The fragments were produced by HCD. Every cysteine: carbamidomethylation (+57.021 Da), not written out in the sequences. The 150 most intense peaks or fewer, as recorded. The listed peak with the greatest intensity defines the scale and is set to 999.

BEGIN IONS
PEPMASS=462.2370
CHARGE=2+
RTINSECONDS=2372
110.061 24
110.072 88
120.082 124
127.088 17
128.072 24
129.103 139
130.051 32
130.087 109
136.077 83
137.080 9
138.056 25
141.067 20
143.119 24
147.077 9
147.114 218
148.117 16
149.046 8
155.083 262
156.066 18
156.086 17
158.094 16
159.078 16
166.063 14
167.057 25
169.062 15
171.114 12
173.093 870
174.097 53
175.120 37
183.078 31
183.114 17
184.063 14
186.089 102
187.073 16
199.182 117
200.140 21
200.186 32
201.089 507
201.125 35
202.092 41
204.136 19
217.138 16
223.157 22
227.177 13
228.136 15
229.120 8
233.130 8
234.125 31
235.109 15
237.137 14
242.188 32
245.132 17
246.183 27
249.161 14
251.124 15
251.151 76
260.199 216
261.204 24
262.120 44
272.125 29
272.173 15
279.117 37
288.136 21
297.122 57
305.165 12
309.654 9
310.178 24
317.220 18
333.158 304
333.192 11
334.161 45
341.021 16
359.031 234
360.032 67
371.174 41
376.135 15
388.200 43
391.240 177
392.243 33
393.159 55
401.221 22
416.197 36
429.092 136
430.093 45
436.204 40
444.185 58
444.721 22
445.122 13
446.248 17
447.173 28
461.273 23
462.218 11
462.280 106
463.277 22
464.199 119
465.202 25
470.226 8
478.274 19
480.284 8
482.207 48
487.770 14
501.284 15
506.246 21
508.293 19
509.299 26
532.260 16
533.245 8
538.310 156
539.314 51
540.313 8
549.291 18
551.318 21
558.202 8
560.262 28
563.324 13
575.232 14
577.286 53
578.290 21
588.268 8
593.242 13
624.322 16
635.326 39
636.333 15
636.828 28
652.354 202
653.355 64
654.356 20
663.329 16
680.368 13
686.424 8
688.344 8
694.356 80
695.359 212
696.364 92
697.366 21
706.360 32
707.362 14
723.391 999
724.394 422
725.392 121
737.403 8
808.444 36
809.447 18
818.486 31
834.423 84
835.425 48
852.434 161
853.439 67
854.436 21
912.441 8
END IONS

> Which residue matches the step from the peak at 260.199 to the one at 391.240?
The gap equals 131.041 and corresponds to methionine (M), which has a residue mass of 131.040.

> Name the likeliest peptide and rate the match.
AEANFMLK
Probability correct: 99%

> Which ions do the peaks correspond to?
{"120.082": "immonium F", "129.103": "y1-H2O", "130.087": "y1-NH3", "147.114": "y1", "148.117": "y1 isotope", "158.094": "int AN-CO", "173.093": "a2", "174.097": "a2 isotope", "183.078": "b2-H2O", "186.089": "int AN", "201.089": "b2", "202.092": "b2 isotope", "217.138": "int ML-CO", "234.125": "int NF-CO", "242.188": "y2-H2O", "245.132": "int ML", "251.124": "int FM-CO", "260.199": "y2", "261.204": "y2 isotope", "262.120": "int NF", "272.125": "b3", "279.117": "int FM", "333.158": "int ANF", "334.161": "int ANF isotope", "391.240": "y3", "392.243": "y3 isotope", "393.159": "int NFM", "464.199": "int ANFM", "465.202": "int ANFM isotope", "506.246": "int NFML", "538.310": "y4", "539.314": "y4 isotope", "540.313": "y4 2nd isotope", "635.326": "y5-NH3", "636.333": "y5-NH3 isotope", "652.354": "y5", "653.355": "y5 isotope", "654.356": "y5 2nd isotope", "706.360": "y6-NH3", "707.362": "y6-NH3 isotope", "723.391": "y6", "724.394": "y6 isotope", "725.392": "y6 2nd isotope", "834.423": "y7-H2O", "835.425": "y7-H2O isotope", "852.434": "y7", "853.439": "y7 isotope", "854.436": "y7 2nd isotope"}

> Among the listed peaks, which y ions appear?
y1, y2, y3, y4, y5, y6 and y7.